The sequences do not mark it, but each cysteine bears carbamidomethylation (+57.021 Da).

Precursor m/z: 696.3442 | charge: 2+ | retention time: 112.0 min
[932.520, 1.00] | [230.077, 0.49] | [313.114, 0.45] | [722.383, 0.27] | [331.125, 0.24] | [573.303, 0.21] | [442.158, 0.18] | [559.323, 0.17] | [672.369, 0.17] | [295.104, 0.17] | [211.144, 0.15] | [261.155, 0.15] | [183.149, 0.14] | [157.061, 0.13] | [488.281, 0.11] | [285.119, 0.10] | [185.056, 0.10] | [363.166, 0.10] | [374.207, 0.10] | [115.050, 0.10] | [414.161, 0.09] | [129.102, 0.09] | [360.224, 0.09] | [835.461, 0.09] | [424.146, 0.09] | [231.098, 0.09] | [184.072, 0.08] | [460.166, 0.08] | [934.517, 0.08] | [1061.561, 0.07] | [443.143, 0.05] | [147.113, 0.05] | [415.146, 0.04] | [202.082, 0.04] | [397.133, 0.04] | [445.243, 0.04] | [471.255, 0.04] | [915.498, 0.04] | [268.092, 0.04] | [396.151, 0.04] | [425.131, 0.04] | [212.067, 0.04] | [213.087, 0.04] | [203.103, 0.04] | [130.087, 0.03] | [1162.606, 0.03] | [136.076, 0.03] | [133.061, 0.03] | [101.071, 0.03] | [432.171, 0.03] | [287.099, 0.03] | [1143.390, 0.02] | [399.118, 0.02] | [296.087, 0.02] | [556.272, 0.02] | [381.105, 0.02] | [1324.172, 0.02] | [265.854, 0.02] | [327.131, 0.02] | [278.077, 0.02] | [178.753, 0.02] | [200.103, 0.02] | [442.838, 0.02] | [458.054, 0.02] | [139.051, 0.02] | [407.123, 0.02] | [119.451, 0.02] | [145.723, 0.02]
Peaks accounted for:
m/z 147.113: y1
m/z 261.155: y2
m/z 360.224: y3
m/z 488.281: y4
m/z 559.323: y5
m/z 722.383: y6
m/z 835.461: y7
m/z 932.520: y8
m/z 1061.561: y9
m/z 202.082: b2
m/z 331.125: b3
m/z 460.166: b4
m/z 129.102: y1-H2O
m/z 130.087: y1-NH3
m/z 471.255: y4-NH3
m/z 915.498: y8-NH3
m/z 184.072: b2-H2O
m/z 185.056: b2-NH3
m/z 313.114: b3-H2O
m/z 442.158: b4-H2O
m/z 443.143: b4-NH3
m/z 432.171: a4
m/z 183.149: internal PI-CO
m/z 200.103: internal AQ
m/z 211.144: internal PI
m/z 363.166: internal YAQ
m/z 374.207: internal PIY
m/z 445.243: internal PIYA
m/z 573.303: internal PIYAQ
m/z 672.369: internal PIYAQV
m/z 101.071: immonium Q
m/z 136.076: immonium Y
Assignment: NSEEPIYAQVNK [99%]
Modifications: none; Molecular formula: C60H94N16O22; Theoretical neutral mass: 1390.6729 Da; Precursor error: +0.7 ppm; Matched intensity: 68%; Backbone bonds with an ion: 10 of 11; Residues the ladder does not order: N1-S2

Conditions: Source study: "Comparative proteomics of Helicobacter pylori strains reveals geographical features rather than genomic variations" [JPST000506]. Sample details: organism: Helicobacter pylori. Protease: trypsin.